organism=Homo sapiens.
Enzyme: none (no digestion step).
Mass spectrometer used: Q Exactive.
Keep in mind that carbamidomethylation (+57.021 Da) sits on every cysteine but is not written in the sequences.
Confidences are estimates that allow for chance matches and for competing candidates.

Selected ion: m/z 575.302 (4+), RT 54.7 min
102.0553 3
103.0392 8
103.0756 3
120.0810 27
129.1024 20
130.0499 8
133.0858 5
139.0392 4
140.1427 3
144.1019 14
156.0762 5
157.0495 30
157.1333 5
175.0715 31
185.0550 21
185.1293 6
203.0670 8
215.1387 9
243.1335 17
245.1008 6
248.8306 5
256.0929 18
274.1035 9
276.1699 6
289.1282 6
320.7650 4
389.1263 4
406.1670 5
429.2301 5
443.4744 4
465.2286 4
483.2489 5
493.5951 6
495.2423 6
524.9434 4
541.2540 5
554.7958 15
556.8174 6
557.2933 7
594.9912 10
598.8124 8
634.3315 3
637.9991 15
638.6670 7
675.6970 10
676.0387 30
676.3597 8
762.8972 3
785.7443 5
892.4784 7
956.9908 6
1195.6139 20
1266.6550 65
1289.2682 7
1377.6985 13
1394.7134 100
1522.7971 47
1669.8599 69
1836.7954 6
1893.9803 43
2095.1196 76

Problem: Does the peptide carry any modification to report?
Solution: No reportable modification.

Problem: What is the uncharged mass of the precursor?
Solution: The calculation (m/z − 1.00728) × 4 returns 2297.179 Da.

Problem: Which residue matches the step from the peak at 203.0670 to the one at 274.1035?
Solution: The residue mass of alanine (A) is 71.0371, which matches the gap of 71.0365.

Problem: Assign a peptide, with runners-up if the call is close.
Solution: DSALEIFKQASAFSRASQRSV (prob. 99%)

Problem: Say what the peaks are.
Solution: 102.0553 -> imm E; 120.0810 -> imm F; 157.1333 -> int(AL-CO); 175.0715 -> a2; 185.0550 -> b2-H2O; 185.1293 -> int(AL); 203.0670 -> b2; 215.1387 -> int(LE-CO); 243.1335 -> int(LE); 256.0929 -> b3-H2O; 274.1035 -> b3; 276.1699 -> int(FK); 554.7958 -> y10++; 557.2933 -> y15+++; 594.9912 -> y16+++; 637.9991 -> y17+++; 675.6970 -> y18+++; 1195.6139 -> y11; 1266.6550 -> y12; 1377.6985 -> y13-NH3; 1394.7134 -> y13; 1522.7971 -> y14; 1669.8599 -> y15; 1893.9803 -> y17-H2O